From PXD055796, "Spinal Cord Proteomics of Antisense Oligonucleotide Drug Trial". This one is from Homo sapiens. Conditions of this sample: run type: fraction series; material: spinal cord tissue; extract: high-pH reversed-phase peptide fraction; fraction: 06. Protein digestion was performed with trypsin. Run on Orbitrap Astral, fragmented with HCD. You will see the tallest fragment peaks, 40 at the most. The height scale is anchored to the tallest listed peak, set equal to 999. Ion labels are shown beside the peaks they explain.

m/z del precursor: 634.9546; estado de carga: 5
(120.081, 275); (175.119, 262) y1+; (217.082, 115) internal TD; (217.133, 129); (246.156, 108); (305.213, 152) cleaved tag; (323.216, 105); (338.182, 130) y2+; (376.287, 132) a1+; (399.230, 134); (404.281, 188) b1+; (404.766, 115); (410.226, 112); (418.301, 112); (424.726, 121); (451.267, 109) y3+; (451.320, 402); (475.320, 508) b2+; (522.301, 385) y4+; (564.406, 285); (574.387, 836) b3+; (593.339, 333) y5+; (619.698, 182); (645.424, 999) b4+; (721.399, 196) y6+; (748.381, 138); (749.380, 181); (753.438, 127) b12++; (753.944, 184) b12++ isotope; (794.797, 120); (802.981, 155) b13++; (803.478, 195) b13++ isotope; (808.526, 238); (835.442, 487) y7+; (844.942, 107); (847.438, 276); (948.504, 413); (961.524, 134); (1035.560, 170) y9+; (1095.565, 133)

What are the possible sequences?
(+304.21)-VAVAIPNRPPDAVLTDTTSLNQAALYR
ID confidence: high